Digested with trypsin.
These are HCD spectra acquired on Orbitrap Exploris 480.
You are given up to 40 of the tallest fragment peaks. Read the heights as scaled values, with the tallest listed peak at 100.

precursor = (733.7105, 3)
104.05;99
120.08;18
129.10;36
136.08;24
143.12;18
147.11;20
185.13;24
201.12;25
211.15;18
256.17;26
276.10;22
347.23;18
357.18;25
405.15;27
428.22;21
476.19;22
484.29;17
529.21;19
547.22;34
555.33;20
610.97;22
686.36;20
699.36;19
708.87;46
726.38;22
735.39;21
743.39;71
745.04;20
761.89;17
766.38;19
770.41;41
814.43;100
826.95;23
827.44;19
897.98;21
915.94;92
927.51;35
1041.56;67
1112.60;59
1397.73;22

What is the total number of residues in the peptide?
A total of 23 residues.

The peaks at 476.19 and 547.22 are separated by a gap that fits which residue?
Difference 71.03, in line with alanine (A) (residue mass 71.04).

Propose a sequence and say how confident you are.
SGMEAALAAGDLANLAGMAHSLK [99%]

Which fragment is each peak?
- imm(M), 104.05
- y1-H2O, 129.10
- y1, 147.11
- AL internal, 185.13
- SL internal, 201.12
- AAL internal, 256.17
- b3, 276.10
- y3, 347.23
- AGDL internal, 357.18
- b4, 405.15
- b5, 476.19
- y4, 484.29
- b6-H2O, 529.21
- b6, 547.22
- y5, 555.33
- y14++, 699.36
- y7, 743.39
- y16-NH3++, 761.89
- y16++, 770.41
- y8, 814.43
- y17++, 826.95
- y19++, 897.98
- y9, 927.51
- y10, 1041.56
- y11, 1112.60
- y14, 1397.73

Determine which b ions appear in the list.
b3, b4, b5 and b6.